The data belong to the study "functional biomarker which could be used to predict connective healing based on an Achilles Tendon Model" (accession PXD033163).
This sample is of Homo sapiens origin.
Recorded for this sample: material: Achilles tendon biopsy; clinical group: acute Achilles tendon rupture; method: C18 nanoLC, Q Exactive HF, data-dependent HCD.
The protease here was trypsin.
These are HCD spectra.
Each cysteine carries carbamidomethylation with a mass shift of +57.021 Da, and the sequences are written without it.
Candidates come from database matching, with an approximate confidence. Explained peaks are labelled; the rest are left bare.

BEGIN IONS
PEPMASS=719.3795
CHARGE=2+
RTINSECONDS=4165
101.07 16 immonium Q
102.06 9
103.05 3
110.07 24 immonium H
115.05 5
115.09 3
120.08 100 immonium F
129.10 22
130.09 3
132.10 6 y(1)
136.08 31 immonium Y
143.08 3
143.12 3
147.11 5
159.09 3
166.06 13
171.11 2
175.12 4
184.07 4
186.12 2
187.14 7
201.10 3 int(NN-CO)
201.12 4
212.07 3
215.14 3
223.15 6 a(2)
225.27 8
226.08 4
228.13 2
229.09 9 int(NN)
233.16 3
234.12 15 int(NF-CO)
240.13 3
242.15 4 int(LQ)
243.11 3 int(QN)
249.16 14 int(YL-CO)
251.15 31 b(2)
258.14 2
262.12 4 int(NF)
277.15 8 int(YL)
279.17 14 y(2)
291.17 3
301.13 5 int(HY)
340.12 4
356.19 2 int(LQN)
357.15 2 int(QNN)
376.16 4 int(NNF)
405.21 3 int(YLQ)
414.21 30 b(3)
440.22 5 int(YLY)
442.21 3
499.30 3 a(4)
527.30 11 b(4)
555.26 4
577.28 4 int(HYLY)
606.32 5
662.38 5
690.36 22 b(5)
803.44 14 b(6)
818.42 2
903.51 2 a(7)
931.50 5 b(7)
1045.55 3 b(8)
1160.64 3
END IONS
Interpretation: IHYLYLQNNFI
Chance of being right: 99%
Chemical formula: C70H100N16O17 | Precursor mass error: -0.5 ppm | Explained intensity: 72% | Organism: Homo sapiens | Neutral mass: 1436.744 Da | Cleavage: one end was not made by the enzyme